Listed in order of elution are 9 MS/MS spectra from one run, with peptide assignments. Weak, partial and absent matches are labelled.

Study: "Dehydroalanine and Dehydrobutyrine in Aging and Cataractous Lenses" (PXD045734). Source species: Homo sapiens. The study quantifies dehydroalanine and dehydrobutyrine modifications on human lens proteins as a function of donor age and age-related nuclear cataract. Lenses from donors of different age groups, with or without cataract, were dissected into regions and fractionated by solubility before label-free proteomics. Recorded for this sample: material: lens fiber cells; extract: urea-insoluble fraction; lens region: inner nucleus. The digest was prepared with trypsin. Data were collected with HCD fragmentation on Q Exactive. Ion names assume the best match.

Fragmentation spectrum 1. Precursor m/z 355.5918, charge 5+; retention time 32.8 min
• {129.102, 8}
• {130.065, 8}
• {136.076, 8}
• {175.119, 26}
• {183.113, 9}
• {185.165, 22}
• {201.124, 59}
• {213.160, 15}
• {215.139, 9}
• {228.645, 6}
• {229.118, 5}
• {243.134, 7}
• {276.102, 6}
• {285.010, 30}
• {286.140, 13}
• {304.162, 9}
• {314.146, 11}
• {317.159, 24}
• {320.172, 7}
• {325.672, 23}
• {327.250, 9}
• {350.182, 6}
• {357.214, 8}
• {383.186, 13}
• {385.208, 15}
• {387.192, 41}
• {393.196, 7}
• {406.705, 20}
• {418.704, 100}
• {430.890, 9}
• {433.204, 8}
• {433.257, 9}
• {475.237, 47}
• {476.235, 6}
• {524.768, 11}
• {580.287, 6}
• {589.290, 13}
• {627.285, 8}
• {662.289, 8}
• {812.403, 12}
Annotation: 175.119 is y1; 185.165 is a2; 201.124 is internal EV-CO; 213.160 is b2; 215.139 is internal IE-CO; 229.118 is internal EV; 243.134 is internal IE; 286.140 is internal LGD; 304.162 is y2; 314.146 is y4++; 317.159 is y7+++; 350.182 is y8+++; 357.214 is a4; 385.208 is b4; 393.196 is y9+++; 406.705 is y6++; 430.890 is y10+++; 433.204 is y3; 475.237 is y7++; 524.768 is y8++; 580.287 is y9-H2O++; 589.290 is y9++; 627.285 is y4; 812.403 is y6
Peptide matches:
1. VLGDVIEVHGKH[Carbamidomethyl]EER [70%]

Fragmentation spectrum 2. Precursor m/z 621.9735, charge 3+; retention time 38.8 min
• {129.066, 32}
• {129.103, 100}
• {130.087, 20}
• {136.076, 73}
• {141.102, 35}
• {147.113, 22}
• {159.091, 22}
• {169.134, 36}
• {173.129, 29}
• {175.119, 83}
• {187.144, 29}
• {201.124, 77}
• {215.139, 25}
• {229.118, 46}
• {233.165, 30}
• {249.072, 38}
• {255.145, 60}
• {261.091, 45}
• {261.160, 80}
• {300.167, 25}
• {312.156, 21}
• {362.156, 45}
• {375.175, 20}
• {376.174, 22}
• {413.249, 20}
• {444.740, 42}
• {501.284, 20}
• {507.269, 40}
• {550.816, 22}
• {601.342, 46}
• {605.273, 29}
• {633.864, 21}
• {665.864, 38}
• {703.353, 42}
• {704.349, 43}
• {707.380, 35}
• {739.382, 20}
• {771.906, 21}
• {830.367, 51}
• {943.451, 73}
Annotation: 129.066 is b2; 175.119 is y1; 444.740 is y7++; 501.284 is y8++; 550.816 is y9++; 601.342 is y10++; 633.864 is y11-CH4SO++; 665.864 is y11++; 707.380 is y12-CH4SO++; 739.382 is y12++
Peptide matches:
1. GAEEM[Oxidation]ETVIPVDVM[Oxidation]RR [55%]
2. GAEEM[Oxidation]ETVIP[Oxidation]VDVMRR [15%]
Positional isomers that this scan does not fully resolve.

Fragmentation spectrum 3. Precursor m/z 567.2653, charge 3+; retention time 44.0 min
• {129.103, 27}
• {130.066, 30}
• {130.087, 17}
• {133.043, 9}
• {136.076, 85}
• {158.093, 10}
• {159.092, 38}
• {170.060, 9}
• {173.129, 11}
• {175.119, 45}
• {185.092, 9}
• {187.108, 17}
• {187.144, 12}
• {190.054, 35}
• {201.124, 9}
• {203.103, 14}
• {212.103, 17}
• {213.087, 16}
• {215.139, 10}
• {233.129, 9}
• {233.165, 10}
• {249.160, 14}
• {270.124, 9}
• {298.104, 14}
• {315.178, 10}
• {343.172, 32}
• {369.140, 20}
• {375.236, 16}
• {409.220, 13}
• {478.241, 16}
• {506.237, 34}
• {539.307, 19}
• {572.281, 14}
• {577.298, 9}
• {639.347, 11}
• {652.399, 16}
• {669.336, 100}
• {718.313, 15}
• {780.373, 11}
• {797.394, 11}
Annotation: 133.043 is imm C(cam); 136.076 is imm Y; 158.093 is y1-NH3; 175.119 is y1; 185.092 is b2-H2O; 203.103 is b2; 409.220 is y3; 572.281 is y4; 669.336 is y5; 780.373 is y6-NH3; 797.394 is y6
Peptide matches:
1. TTTDC[Carbamidomethyl]PNLQPYFSR [90%]
Precursor error: +4.1 ppm
Stretches of unproven order: T3-L8, F12-S13

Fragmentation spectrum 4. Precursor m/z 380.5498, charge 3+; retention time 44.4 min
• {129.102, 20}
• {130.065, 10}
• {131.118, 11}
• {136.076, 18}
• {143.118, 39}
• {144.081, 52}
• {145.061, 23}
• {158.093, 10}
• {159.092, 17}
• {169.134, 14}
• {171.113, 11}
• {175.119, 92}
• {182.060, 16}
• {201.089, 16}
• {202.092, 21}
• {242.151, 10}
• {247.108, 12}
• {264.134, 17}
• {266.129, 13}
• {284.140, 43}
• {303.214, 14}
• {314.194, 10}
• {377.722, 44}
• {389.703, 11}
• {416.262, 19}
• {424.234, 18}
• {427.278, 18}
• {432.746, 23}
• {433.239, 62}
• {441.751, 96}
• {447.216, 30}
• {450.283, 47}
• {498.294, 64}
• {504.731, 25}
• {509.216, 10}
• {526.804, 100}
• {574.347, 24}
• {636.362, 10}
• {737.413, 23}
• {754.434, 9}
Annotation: 136.076 is imm Y; 143.118 is internal GL-CO; 145.061 is b2; 158.093 is y1-NH3; 171.113 is internal GL; 175.119 is y1; 242.151 is internal LQ; 314.194 is y2-NH3; 377.722 is y5++; 427.278 is y3-NH3; 433.239 is y6-NH3++; 441.751 is y6++; 498.294 is y7++; 526.804 is y8++; 574.347 is y4-NH3; 737.413 is y5-NH3; 754.434 is y5
Peptide matches:
1. SGLQYFLRR [99%]
Precursor error: +2.5 ppm
Stretches of unproven order: Y5-R8

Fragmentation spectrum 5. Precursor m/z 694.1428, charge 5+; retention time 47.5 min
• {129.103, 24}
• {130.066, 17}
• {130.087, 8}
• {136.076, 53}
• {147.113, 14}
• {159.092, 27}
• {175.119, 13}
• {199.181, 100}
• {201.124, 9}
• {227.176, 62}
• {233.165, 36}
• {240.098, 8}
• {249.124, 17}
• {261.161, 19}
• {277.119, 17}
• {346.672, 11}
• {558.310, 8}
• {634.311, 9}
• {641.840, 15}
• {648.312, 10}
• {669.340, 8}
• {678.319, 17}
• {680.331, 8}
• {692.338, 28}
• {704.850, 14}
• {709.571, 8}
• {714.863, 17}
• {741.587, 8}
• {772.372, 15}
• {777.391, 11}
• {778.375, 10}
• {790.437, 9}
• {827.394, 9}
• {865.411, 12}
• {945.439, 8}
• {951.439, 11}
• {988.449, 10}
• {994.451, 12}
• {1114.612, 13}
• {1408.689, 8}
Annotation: 129.103 is y1-H2O; 130.087 is y1-NH3; 147.113 is y1; 199.181 is a2; 227.176 is b2; 714.863 is y13++; 790.437 is y7; 1114.612 is y10
Peptide matches:
1. IIIFEQENFQGHSHELN[Deamidated]GPC[Carbamidomethyl]PNLKETGVEK selected as M+1 [50%]

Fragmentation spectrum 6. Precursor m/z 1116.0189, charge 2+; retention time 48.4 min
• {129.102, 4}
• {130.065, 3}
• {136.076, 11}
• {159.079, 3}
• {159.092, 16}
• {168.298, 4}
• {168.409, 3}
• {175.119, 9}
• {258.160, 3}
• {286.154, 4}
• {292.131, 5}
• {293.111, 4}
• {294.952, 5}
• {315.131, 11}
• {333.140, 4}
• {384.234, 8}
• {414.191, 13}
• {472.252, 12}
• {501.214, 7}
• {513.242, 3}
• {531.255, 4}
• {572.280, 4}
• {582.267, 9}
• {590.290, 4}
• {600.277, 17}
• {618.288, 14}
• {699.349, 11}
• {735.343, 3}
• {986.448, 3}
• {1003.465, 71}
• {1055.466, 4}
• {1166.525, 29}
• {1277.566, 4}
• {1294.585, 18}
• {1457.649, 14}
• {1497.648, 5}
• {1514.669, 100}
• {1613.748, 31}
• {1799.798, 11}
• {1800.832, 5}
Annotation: 136.076 is imm Y; 159.092 is imm W; 258.160 is internal WV-CO; 286.154 is internal WV; 292.131 is y2-H2O; 293.111 is y2-NH3; 333.140 is internal SSGT; 590.290 is a6; 600.277 is b6-H2O; 618.288 is b6; 699.349 is b7-H2O; 1003.465 is y8; 1166.525 is y9; 1277.566 is y10-NH3; 1294.585 is y10; 1457.649 is y11; 1497.648 is y12-NH3; 1514.669 is y12; 1613.748 is y13
Peptide matches:
1. VSSGTWVGYQYPGYRGYQY [90%]
Precursor error: +5.1 ppm
Stretches of unproven order: V1-W6, P12-Y19

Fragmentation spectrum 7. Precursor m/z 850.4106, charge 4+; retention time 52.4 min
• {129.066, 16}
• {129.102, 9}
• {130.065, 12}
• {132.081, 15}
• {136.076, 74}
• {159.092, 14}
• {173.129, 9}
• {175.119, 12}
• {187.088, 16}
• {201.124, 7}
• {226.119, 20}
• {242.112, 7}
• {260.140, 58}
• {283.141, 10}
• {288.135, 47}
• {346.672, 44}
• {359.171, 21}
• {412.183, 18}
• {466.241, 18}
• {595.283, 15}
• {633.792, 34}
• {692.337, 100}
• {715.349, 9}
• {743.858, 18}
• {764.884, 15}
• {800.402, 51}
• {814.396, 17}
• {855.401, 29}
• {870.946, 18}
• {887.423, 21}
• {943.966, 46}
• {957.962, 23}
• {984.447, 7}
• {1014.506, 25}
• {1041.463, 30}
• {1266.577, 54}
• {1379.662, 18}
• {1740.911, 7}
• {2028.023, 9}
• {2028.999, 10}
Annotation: 129.066 is internal AG; 136.076 is imm Y; 159.092 is imm W; 175.119 is y1; 226.119 is internal PQ; 260.140 is internal TW-CO; 283.141 is internal PQG; 288.135 is internal TW; 346.672 is y5++; 359.171 is internal TWA; 412.183 is internal PQGE; 466.241 is y3; 595.283 is y4; 633.792 is y10++; 692.337 is y5; 855.401 is y6; 984.447 is y7; 1041.463 is y8; 1266.577 is y10; 1379.662 is y11
Peptide matches:
1. GTWAVYERPNFAGYMYILPQGEYPEYQR [90%]
Precursor error: +7.8 ppm
Stretches of unproven order: G1-I17, P19-Q20, Y26-Q27

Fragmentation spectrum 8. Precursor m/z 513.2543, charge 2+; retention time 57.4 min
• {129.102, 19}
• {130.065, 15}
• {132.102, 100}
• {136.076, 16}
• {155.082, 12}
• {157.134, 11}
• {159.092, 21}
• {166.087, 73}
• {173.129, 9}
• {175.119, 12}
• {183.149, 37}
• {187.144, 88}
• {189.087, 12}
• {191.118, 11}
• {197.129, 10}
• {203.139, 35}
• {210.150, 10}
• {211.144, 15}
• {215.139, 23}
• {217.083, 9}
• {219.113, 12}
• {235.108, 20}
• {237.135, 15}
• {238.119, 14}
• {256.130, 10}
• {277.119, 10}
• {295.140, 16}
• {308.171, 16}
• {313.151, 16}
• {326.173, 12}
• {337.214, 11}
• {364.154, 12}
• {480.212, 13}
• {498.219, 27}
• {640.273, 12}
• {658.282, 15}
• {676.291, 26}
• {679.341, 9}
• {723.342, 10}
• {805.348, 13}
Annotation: 132.102 is y1; 155.082 is b2; 203.139 is y2; 238.119 is internal PGT-H2O; 256.130 is internal PGT; 295.140 is b4-H2O; 313.151 is b4; 658.282 is b7-H2O; 676.291 is b7; 805.348 is b8-H2O
Peptide matches:
1. GPGTSFEFAL [98%]
Precursor error: +7.3 ppm
Stretches of unproven order: G1-P2, G3-T4, S5-E7

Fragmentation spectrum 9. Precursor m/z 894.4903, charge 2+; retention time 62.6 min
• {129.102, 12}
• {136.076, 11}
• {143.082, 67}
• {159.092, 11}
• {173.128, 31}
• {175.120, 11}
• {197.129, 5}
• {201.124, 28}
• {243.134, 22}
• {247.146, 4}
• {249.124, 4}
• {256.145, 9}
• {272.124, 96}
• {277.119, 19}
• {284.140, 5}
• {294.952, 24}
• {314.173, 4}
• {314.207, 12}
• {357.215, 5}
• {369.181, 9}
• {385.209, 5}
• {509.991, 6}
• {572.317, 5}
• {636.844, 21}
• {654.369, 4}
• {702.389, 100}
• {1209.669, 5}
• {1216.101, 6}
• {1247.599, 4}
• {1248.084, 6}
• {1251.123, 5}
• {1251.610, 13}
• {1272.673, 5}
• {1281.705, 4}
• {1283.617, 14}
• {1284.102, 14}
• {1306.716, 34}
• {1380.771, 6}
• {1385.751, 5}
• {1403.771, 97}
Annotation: 136.076 is imm Y; 143.082 is b2; 243.134 is y2-H2O; 247.146 is internal VF; 249.124 is internal FE-CO; 272.124 is b3; 277.119 is internal FE; 314.173 is internal AEL; 357.215 is a4; 385.209 is b4; 702.389 is y12++; 1209.669 is y10; 1281.705 is b12; 1306.716 is y11; 1380.771 is b13; 1385.751 is y12-H2O; 1403.771 is y12
Peptide matches:
1. AAELPPGNYRLVVFEL [90%]
Precursor error: +2.4 ppm
Stretches of unproven order: G7-V12, F14-L16